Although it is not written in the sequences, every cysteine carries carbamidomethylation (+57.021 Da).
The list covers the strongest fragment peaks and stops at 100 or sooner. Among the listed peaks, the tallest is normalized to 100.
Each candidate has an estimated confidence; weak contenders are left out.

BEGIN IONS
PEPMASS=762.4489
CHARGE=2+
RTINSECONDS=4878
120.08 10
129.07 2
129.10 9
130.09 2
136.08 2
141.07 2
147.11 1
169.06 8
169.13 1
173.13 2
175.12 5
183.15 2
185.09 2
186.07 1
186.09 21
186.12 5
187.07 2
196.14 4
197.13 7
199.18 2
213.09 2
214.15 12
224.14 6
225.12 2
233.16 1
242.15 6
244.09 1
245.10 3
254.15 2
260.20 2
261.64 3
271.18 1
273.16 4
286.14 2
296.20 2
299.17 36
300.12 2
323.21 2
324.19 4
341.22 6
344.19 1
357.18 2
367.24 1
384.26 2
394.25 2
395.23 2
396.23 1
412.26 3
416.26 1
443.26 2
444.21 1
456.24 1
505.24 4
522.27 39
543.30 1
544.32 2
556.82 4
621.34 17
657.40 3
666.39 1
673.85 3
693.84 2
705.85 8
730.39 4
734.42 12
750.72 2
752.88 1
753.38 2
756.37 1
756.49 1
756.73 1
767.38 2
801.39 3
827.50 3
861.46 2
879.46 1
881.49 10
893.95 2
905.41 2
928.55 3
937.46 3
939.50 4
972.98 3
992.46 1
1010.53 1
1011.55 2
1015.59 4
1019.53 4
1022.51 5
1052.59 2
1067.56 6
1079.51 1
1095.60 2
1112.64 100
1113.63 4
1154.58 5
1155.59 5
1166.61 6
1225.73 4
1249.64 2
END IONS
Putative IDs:
1) GQLIPSTAVLQLQR (confidence 0.99)
Chemical formula: C67H118N20O20 | Theoretical neutral mass: 1522.8831 Da | Precursor error: +0.1 ppm | Share of listed intensity explained: 41% | Bond coverage: 10 of 13 | Measured neutral mass: 1522.883 Da
Ion assignments: y1 175.12, y3 416.26, y4 544.32, y5 657.40, y7 827.50, y8 928.55, y9 1015.59, y10 1112.64, y10++ 556.82, y11 1225.73, b2 186.09, b3 299.17, b4 412.26, y10-NH3 1095.60, b2-NH3 169.06, b4-H2O 394.25, b4-NH3 395.23, a3 271.18, a4 384.26, PST internal 286.14, PSTA internal 357.18, PSTAV internal 456.24
Probably co-isolated: QLVASGKPDSFSGEFLVPSYR [z=3] - b2 242.15, b3 341.22, y4 522.27, y5 621.34, y6 734.42, y7 881.49, y8 1010.53, y9 1067.56, y10 1154.58

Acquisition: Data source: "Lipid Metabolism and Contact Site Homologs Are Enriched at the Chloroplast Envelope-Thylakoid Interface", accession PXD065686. Species of origin: Lathyrus oleraceus. Recorded for this sample: material: chloroplast membrane fraction; extract: sucrose gradient membrane fraction, in-gel tryptic digest. The proteins were cleaved with trypsin. Data acquired on Orbitrap Eclipse.